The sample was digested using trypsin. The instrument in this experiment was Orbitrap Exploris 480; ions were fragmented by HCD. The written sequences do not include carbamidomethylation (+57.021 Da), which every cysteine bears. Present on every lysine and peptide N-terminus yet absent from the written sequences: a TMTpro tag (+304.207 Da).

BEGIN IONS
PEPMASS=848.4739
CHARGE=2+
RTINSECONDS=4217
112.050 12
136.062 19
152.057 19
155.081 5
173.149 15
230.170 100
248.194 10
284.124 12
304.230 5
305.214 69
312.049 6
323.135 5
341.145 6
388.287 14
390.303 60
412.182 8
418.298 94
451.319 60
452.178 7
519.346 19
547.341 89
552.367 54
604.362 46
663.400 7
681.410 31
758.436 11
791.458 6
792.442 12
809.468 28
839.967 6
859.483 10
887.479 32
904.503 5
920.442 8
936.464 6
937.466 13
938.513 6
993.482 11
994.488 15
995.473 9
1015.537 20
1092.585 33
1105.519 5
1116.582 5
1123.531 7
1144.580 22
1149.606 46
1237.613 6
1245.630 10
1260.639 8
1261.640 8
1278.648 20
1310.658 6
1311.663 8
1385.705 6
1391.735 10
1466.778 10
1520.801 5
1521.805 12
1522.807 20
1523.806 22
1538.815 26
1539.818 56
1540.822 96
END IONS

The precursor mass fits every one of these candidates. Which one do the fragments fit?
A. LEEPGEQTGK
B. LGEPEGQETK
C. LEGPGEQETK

C: LEGPGEQETK. Match counts for b and y ions: 6 for A, 12 for B and 16 for C.

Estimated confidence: near certain
Labelled peaks: internal-GP = 155.081 | internal-EGP = 284.124 | tag ion = 305.214 | internal-EGPG = 341.145 | a1 = 390.303 | internal-PGEQ = 412.182 | b1 = 418.298 | y1 = 451.319 | a2 = 519.346 | b2 = 547.341 | y2 = 552.367 | b3 = 604.362 | y3-H2O = 663.400 | y3 = 681.410 | b5 = 758.436 | y4-H2O = 791.458 | y4-NH3 = 792.442 | y4 = 809.468 | p-NH3(2+) = 839.967 | a6 = 859.483 | b6 = 887.479 | y5 = 938.513 | b7 = 1015.537 | y7 = 1092.585 | a8 = 1116.582 | b8 = 1144.580 | y8 = 1149.606 | b9 = 1245.630 | y9-H2O = 1260.639 | y9-H2O M+1 = 1261.640 | y9 = 1278.648